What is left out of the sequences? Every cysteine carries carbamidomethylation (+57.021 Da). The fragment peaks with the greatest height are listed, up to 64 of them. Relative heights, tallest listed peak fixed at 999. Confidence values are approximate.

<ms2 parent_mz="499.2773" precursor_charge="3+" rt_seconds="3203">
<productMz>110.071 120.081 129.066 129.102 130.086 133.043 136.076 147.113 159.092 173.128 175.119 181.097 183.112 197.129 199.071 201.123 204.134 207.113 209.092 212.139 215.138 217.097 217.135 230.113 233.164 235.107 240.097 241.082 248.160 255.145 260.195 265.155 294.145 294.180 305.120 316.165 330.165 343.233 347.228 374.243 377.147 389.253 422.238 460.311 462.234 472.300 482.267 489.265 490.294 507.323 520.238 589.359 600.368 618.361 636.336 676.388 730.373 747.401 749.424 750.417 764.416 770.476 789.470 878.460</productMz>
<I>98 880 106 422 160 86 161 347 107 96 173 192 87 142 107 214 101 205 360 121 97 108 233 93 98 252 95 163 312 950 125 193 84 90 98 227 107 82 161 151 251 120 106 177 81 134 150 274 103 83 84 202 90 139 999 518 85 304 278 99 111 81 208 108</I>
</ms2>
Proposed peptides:
  KFLTQEIFDNLK [near certain, 99%]
Molecular formula: C70H110N16O20
Monoisotopic mass: 1494.8082 Da
Precursor error: +1.2 ppm
Share of listed intensity explained: 38%
Backbone bonds with an ion: 9 of 11
Protein: arginine kinase (PSYICH_LOCUS4145, A0A9P0CNS8)
Position in protein: 28-39
Species: Psylliodes chrysocephalus
Order not shown by the fragments: K1-L3
Peak identities: 120.081 is immonium F; 129.102 is y1-H2O; 130.086 is y1-NH3; 147.113 is y1; 260.195 is y2; 374.243 is y3; 377.147 is int(FDN); 389.253 is b3; 422.238 is b7-NH3^2+; 489.265 is y4; 490.294 is b4; 618.361 is b5; 636.336 is y5; 730.373 is b6-NH3; 747.401 is b6; 749.424 is y6; 878.460 is y7

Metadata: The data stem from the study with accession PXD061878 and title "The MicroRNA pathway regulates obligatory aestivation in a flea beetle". Organism of origin: Psylliodes chrysocephalus. Sample conditions: material: whole body, adult females (pool of 4). Digestion was done with trypsin. Note that the data were acquired on Q Exactive with HCD fragmentation.